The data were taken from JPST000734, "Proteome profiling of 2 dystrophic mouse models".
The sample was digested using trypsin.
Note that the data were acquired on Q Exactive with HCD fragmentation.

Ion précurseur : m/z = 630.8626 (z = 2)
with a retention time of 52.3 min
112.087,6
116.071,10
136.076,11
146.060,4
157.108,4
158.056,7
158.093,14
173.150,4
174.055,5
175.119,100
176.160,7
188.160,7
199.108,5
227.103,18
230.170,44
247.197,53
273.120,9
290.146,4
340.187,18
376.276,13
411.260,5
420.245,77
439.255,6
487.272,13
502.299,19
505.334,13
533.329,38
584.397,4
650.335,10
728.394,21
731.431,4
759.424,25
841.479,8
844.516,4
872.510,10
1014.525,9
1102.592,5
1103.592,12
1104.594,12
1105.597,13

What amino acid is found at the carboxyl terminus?
Arginine, i.e. R.

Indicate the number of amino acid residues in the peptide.
Number of residues: 8.

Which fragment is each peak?
y1 +R = 175.119, y2 +D = 290.146, y4 +LV = 502.299, y6 +PE = 728.394, y7 +L = 841.479, b1 +[TMT6plex]-W[Trp->Kynurenin] = 420.245, b2 +L = 533.329, b4 +PE = 759.424, b5 +L = 872.510, y1-H2O = 157.108, y1-NH3 = 158.093, y2-NH3 = 273.120, a2 = 505.334, a4 = 731.431, a5 = 844.516, PE-CO internal = 199.108, PE internal = 227.103, LPE internal = 340.187, PELV internal = 439.255, Imm-R-NH3 = 112.087, cleaved tag = 230.170

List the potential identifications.
[TMT6plex]-W[Trp->Kynurenin]LPELVDR [high]

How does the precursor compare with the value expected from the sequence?
m/z calculated: 630.8611. Resulting error: +2.4 ppm.

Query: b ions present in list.
b1, b2, b4 and b5.

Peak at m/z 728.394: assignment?
Peak at m/z 728.394, assigned y6: the last 6 residues (PELVDR), charge 1+.

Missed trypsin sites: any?
No missed sites.